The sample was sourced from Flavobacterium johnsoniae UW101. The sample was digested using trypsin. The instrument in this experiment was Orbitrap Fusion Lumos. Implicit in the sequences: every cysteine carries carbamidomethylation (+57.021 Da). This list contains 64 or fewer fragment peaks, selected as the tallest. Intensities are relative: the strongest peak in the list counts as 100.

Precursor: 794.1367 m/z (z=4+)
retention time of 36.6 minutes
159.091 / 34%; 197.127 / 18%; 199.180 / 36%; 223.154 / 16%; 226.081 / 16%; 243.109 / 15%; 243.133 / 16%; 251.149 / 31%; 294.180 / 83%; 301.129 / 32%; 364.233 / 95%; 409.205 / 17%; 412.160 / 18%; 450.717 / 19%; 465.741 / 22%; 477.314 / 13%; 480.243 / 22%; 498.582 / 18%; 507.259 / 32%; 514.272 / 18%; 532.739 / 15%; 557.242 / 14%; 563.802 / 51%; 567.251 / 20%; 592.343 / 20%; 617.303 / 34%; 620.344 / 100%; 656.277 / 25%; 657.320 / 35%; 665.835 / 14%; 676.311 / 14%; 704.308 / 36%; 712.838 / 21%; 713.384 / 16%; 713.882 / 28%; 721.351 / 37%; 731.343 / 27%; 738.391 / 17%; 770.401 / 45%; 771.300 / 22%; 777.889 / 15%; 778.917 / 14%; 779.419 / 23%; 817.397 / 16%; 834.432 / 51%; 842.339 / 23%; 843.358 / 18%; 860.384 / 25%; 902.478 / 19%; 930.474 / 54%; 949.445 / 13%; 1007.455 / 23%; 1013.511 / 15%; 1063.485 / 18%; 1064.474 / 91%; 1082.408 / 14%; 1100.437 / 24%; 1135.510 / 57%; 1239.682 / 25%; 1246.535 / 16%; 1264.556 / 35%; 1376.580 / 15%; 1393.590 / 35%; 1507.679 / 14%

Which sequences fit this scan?
ILHIDSNHPVLWNQLEEAGFENHADFK
Assignment confidence: 0.99

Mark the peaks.
mz,ion
159.091,immonium W
197.127,int. PV
199.180,a2+
223.154,int. LH-CO
243.109,int. NQ
243.133,int. LE
251.149,int. LH
294.180,y2+
301.129,int. WN
364.233,b3+
409.205,y3+
465.741,b8++
477.314,b4+
480.243,y4+
514.272,b9++
532.739,y9++
563.802,b10++
592.343,b5+
617.303,y5+
620.344,b11++
713.384,b12++
731.343,y6+
738.391,int. PVLWNQ
770.401,b13++
834.432,b14++
843.358,y7-NH3+
860.384,y7+
902.478,a8+
930.474,b8+
1007.455,y8+
1064.474,y9+
1135.510,y10+
1239.682,b11+
1246.535,y11-H2O+
1264.556,y11+
1376.580,y12-NH3+
1393.590,y12+

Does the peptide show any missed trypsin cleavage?
Zero missed sites.

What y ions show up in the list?
y2, y3, y4, y5, y6, y7, y8, y9, y10, y11 and y12.

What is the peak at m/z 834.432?
The peak at m/z 834.432 belongs to b14++, i.e. the first 14 residues (ILHIDSNHPVLWNQ), charge 2+.